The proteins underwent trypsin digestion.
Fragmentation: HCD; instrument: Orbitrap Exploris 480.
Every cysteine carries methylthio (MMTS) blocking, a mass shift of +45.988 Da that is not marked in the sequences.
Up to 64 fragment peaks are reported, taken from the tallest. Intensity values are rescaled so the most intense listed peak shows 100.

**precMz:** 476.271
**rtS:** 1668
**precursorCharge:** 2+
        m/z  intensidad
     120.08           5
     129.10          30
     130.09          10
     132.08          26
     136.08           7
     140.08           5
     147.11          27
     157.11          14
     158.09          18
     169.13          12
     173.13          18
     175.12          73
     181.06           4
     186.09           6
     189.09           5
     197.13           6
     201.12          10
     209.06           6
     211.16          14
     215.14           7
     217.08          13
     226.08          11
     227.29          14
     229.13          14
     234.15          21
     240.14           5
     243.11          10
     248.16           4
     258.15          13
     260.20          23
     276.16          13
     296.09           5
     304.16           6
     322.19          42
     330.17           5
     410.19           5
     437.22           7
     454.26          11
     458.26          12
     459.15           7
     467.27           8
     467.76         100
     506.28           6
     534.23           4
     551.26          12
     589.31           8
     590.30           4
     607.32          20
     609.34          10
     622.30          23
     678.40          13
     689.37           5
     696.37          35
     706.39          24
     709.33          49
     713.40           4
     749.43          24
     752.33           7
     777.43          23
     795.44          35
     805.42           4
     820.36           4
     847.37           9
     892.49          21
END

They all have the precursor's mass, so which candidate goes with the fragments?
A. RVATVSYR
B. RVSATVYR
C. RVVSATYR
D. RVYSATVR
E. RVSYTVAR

E: RVSYTVAR. b and y ions matched: 4 for A, 6 for B, 4 for C, 5 for D and 9 for E.

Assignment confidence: high
Annotation: {"136.08": "imm(Y)", "157.11": "y1-18", "158.09": "y1-17", "175.12": "y1", "229.13": "y2-17", "304.16": "b5^2", "467.27": "parent-18^2", "467.76": "parent-17^2", "506.28": "b4", "589.31": "b5-18", "590.30": "b5-17", "607.32": "b5", "609.34": "y5", "678.40": "a6", "689.37": "b6-17", "696.37": "y6", "706.39": "b6", "749.43": "a7", "777.43": "b7", "795.44": "y7"}